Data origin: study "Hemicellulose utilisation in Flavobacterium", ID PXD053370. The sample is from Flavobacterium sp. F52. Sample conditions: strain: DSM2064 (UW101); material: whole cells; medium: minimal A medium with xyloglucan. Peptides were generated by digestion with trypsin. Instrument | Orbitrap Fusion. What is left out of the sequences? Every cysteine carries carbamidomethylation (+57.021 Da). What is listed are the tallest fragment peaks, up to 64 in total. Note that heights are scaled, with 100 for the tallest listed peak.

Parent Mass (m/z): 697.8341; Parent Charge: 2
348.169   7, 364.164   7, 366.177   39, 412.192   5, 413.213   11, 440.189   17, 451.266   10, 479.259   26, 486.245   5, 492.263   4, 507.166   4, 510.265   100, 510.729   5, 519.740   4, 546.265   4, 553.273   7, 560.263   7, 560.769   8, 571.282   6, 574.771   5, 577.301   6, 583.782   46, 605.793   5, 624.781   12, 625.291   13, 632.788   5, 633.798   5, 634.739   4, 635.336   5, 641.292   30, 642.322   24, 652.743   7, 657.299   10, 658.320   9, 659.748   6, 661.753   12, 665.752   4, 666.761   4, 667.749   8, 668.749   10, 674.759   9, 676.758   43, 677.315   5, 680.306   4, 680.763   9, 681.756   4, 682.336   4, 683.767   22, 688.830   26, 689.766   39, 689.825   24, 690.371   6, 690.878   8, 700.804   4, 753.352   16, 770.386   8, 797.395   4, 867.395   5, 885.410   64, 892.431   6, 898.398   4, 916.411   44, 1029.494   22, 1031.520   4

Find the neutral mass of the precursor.
(m/z − 1.00728) × 2 = 1393.654 Da.

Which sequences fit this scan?
IDHLYQDPHEK
Probability correct: 0.99

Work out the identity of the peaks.
348.17 -> b3-H2O+; 366.18 -> b3+; 413.21 -> y3+; 451.27 -> a4+; 479.26 -> b4+; 510.27 -> y4+; 560.26 -> b9++; 560.77 -> b9++ isotope; 574.77 -> y9-H2O++; 583.78 -> y9++; 624.78 -> b10++; 625.29 -> y5+; 641.29 -> y10++; 642.32 -> b5+; 688.83 -> precursor-H2O++; 753.35 -> y6+; 770.39 -> b6+; 867.40 -> b7-H2O+; 885.41 -> b7+; 898.40 -> y7-H2O+; 916.41 -> y7+; 1029.49 -> y8+

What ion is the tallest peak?
Ion: y4+. m/z: 510.265. Corresponds to the last 4 residues (PHEK), charge 1+.

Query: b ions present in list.
b3, b4, b5, b6, b7, b9 and b10.